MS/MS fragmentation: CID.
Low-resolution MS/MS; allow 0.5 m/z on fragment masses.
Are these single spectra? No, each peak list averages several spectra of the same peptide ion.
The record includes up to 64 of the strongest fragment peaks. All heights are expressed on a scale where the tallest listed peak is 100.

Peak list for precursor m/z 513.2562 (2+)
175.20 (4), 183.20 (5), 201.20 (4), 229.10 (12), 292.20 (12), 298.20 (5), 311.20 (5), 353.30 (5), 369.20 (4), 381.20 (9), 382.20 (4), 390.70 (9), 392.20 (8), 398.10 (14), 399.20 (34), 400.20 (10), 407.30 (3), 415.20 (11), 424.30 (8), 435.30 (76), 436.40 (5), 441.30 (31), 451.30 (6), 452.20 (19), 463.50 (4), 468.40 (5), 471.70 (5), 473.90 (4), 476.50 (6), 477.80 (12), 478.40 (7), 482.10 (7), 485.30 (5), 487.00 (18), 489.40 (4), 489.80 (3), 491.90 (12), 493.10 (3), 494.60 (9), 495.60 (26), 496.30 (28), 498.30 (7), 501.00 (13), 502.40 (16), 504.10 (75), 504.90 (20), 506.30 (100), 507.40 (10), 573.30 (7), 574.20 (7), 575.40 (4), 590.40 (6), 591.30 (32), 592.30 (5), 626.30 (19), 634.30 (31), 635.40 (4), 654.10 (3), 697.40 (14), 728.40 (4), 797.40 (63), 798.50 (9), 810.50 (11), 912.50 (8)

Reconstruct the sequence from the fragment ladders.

The precursor ion (m/z 513.2562, charge 2+) has a neutral mass of 1024.498 Da.

y series, read from the C-terminus, beginning at water plus a proton (19.018):
y1 175.20: +156.18 = R
y3 435.30: +260.10 = a gap consistent with E + M, or F + L/I, or L/I + M(+15.99), or P + Y
y4 506.30: +71.00 = A
y5 634.30: +128.00 = K/Q
y6 797.40: +163.10 = Y
y7 912.50: +115.10 = D
Subtracting the last y ion from MH+: 113.01 = L/I

The b ladder begins at 1.007 (a proton) and is read from the N-terminus:
b2 229.10: +228.09 = a gap consistent with D + L/I, or E + V, or M + P, or N + N
b3 392.20: +163.10 = Y
b5 591.30: +199.10 = a gap consistent with A + K/Q
The whole peptide (MH+ - H2O) lies 416.19 above the last b ion, matching a gap, left open

These steps get as far as LDY(K/Q)A[gap 260.10]R, leaving the gaps open. Mass does not tell L from I, so L stands for either.

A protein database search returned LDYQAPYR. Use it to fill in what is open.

PY accounts for the 260.10 gap (calc. 260.116).
Calculated mass 1024.498 Da; observed 1024.498 Da.

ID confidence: 99%
Identified fragments:
* 175.20 = y1
* 435.30 = y3
* 506.30 = y4
* 634.30 = y5
* 797.40 = y6
* 399.20 = y6++
* 912.50 = y7
* 229.10 = b2
* 392.20 = b3
* 591.30 = b5
* 573.30 = b5-H2O
* 574.20 = b5-NH3
* 201.20 = a2
* 504.10 = precursor-H2O++
* 436.40 = y3 M+1
* 507.40 = y4 M+1
* 592.30 = b5 M+1
* 635.40 = y5 M+1
* 798.50 = y6 M+1